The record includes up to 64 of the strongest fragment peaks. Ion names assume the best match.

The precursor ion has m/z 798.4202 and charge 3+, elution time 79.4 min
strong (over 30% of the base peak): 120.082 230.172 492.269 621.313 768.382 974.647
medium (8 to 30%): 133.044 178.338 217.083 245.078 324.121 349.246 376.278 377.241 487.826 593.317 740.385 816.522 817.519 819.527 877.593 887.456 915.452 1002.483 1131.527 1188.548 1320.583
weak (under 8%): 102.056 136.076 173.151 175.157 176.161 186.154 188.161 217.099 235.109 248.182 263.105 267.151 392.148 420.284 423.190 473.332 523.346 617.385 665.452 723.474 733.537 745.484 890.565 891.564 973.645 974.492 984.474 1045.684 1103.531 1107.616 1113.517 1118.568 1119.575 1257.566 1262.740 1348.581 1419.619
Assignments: [(376.278, "y1 +K(+229.16)"), (733.537, "y2 +K(+229.16)"), (877.593, "y4 +GS"), (974.647, "y5 +P"), (487.826, "y5++"), (1045.684, "y6 +A"), (523.346, "y6++"), (1262.740, "y8 +GC(+57.02)"), (377.241, "b1 +(+229.16)-F"), (492.269, "b2 +D"), (621.313, "b3 +E"), (768.382, "b4 +F"), (915.452, "b5 +F"), (1002.483, "b6 +S"), (1131.527, "b7 +E"), (1188.548, "b8 +G"), (1348.581, "b9 +C(+57.02)"), (1419.619, "b10 +A"), (984.474, "b6-H2O"), (1113.517, "b7-H2O"), (349.246, "a1"), (593.317, "a3"), (740.385, "a4"), (887.456, "a5"), (974.492, "a6"), (1103.531, "a7"), (1320.583, "a9"), (217.083, "int. SE"), (217.099, "int. FS-H2O"), (235.109, "int. FS"), (245.078, "int. DE"), (392.148, "int. DEF"), (102.056, "immonium E"), (120.082, "immonium F"), (133.044, "immonium C(cam)"), (230.172, "intact tag")]
Assignment: (+229.16)-FDEFFSEGC(+57.02)APGSK(+229.16)K(+229.16), probability 0.99
Calculated mass: 2392.2342 Da | Bond coverage: 13 of 14 | Order not shown by the fragments: G12-S13

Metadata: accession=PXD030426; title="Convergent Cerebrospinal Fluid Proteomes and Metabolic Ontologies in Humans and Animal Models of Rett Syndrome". The study's record names Homo sapiens and Rattus norvegicus. Proteins were cut into peptides with trypsin. Recorded with HCD fragmentation (instrument: Orbitrap Fusion Lumos).